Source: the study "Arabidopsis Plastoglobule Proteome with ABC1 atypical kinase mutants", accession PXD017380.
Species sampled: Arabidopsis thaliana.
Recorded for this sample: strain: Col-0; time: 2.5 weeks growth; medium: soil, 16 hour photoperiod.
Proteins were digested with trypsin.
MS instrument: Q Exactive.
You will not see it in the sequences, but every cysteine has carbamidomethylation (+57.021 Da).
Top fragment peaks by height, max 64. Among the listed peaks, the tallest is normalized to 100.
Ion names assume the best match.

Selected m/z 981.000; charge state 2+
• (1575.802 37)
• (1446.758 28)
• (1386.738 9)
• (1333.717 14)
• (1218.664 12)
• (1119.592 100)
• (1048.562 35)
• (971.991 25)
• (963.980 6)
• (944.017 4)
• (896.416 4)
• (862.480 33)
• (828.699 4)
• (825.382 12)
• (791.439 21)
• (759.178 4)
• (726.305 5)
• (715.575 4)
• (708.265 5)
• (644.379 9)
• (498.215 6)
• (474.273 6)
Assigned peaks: y4 (474.273) | y6 (644.379) | y7 (791.439) | y8 (862.480) | y9 (1048.562) | y10 (1119.592) | y11 (1218.664) | y13 (1446.758) | y14 (1575.802) | b5-NH3 (498.215) | b7-NH3 (726.305) | b8-NH3 (825.382) | b9-NH3 (896.416) | precursor-H2O++ (971.991)
Best candidate: QSGLENNVAWAFGLGLER - high, 99%
Formula: C87H133N25O27 | Monoisotopic mass: 1959.9803 Da | Explained intensity: 87% | Bond coverage: 9 of 17 | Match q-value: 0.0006 | Neutral mass: 1959.985 Da